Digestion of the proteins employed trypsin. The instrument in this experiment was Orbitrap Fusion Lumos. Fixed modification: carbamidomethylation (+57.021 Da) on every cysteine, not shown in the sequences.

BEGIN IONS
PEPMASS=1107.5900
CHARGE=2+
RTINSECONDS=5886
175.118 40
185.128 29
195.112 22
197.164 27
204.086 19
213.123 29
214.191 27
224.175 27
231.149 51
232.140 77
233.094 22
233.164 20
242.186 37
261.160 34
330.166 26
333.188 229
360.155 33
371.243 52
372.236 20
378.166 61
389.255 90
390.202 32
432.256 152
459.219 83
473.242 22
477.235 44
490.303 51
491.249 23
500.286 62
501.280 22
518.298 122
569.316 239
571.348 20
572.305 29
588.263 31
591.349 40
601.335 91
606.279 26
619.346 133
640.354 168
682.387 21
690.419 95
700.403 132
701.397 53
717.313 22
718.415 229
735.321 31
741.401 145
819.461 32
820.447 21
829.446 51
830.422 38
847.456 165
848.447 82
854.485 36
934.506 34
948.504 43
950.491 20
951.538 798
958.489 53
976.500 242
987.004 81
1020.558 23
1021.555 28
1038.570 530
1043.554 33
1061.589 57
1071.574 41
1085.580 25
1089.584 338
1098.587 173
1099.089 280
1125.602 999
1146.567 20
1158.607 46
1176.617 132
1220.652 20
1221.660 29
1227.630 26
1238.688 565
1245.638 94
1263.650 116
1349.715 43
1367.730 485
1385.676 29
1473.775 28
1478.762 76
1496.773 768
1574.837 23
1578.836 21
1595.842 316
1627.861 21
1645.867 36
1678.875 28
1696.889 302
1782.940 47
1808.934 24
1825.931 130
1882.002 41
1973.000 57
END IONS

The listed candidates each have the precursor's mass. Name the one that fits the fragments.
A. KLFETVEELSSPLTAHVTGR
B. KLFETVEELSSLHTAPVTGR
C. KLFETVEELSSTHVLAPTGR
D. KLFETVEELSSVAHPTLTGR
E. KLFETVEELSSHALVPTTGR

Final answer: A, KLFETVEELSSPLTAHVTGR.

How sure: very high, 99%
Interpreted peaks: y1+ = 175.118; a2+ = 214.191; b2-H2O+ = 224.175; y2+ = 232.140; int(LF-CO) = 233.164; b2+ = 242.186; int(LF) = 261.160; int(ETV) = 330.166; y3+ = 333.188; int(FET-H2O) = 360.155; b3-H2O+ = 371.243; int(FET) = 378.166; b3+ = 389.255; int(LFE) = 390.202; y4+ = 432.256; int(FETV) = 477.235; a4+ = 490.303; int(LFET) = 491.249; b4-H2O+ = 500.286; b4+ = 518.298; y5+ = 569.316; a5+ = 591.349; b5-H2O+ = 601.335; b5+ = 619.346; y6+ = 640.354; a6+ = 690.419; b6-H2O+ = 700.403; b6+ = 718.415; y7+ = 741.401; a7+ = 819.461; b7-H2O+ = 829.446; b7+ = 847.456; y8+ = 854.485; y9-NH3+ = 934.506; a8+ = 948.504; y9+ = 951.538; b8-H2O+ = 958.489; b8+ = 976.500; y18++ = 987.004; y10-H2O+ = 1020.558; y10-H2O+ M+1 = 1021.555; y10+ = 1038.570; y19++ = 1043.554; a9+ = 1061.589; b9-H2O+ = 1071.574; b9+ = 1089.584; p-H2O++ = 1098.587; p-NH3++ = 1099.089; y11+ = 1125.602; b10-H2O+ = 1158.607; b10+ = 1176.617; y12-NH3+ = 1221.660; y12+ = 1238.688; b11-H2O+ = 1245.638; b11+ = 1263.650; y13-H2O+ = 1349.715; y13+ = 1367.730; b13+ = 1473.775; y14-H2O+ = 1478.762; y14+ = 1496.773; b14+ = 1574.837; y15+ = 1595.842; b15-H2O+ = 1627.861; b15+ = 1645.867; y16-H2O+ = 1678.875; y16+ = 1696.889; b16+ = 1782.940; y17+ = 1825.931; b17+ = 1882.002; y18+ = 1973.000